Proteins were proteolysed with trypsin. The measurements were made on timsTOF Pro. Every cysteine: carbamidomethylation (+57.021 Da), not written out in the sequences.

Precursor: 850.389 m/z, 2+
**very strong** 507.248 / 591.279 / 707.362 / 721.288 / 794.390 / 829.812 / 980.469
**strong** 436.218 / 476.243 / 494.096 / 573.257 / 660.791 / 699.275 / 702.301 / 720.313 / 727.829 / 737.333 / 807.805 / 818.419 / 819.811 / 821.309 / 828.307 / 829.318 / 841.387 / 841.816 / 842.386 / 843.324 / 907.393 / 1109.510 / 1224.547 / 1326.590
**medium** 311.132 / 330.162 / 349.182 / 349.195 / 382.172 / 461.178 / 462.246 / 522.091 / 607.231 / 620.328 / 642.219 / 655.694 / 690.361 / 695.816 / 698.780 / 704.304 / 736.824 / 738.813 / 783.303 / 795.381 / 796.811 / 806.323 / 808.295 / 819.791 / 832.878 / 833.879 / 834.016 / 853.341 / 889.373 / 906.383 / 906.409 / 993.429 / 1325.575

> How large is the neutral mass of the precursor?
It is 1698.763 Da, since (m/z − 1.00728) × 2 gives that value.

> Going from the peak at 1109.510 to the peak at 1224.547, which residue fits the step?
The separation is 115.037, consistent with aspartate (D) at residue mass 115.027.

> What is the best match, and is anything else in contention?
LNFTDEWSSIASSSR
ID confidence: very high, 99%

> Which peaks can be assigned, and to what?
  349.182 y3+
  436.218 y4+
  476.243 b4+
  507.248 y5+
  573.257 b5-H2O+
  591.279 b5+
  620.328 y6+
  702.301 b6-H2O+
  707.362 y7+
  720.313 b6+
  727.829 y13-H2O++
  736.824 y13++
  794.390 y8+
  841.387 parent-H2O++
  889.373 b7-NH3+
  906.409 b7+
  980.469 y9+
  993.429 b8+
  1109.510 y10+
  1224.547 y11+
  1325.575 y12+

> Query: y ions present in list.
y3, y4, y5, y6, y7, y8, y9, y10, y11, y12 and y13.

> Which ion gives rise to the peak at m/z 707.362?
The ion y7+ gives the peak at m/z 707.362; it corresponds to the last 7 residues (SIASSSR), charge 1+.

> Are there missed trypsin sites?
None were missed.